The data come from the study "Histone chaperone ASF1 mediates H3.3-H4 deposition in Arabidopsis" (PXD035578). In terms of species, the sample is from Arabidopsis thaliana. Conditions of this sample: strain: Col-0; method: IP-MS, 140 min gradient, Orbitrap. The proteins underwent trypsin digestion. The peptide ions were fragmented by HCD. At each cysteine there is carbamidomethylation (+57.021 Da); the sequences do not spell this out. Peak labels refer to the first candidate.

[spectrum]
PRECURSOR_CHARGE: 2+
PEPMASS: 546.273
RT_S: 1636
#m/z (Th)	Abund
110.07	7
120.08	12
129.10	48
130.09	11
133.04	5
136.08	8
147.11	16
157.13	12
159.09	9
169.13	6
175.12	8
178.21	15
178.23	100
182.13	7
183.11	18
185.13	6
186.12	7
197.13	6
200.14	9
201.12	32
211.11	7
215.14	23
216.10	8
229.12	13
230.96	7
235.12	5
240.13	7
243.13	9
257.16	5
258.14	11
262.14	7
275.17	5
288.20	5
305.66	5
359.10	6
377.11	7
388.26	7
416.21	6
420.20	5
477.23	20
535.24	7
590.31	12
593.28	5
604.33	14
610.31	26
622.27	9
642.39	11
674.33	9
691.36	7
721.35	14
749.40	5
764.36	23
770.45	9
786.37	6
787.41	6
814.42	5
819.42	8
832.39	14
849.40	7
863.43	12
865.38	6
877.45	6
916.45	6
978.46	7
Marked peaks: [(147.11, "y1"), (275.17, "y2"), (388.26, "y3"), (604.33, "y5"), (764.36, "y6"), (863.43, "y7"), (229.12, "b2"), (129.10, "y1-H2O"), (130.09, "y1-NH3"), (257.16, "y2-H2O"), (258.14, "y2-NH3"), (211.11, "b2-H2O"), (201.12, "a2"), (359.10, "internal CSE-H2O"), (377.11, "internal CSE"), (133.04, "immonium C(cam)")]
Peptide candidates:
1. EVVCSELQK (99%)
Molecular formula: C45H78N12O17S; Share of listed intensity explained: 30%; Cleavages seen: 6 of 8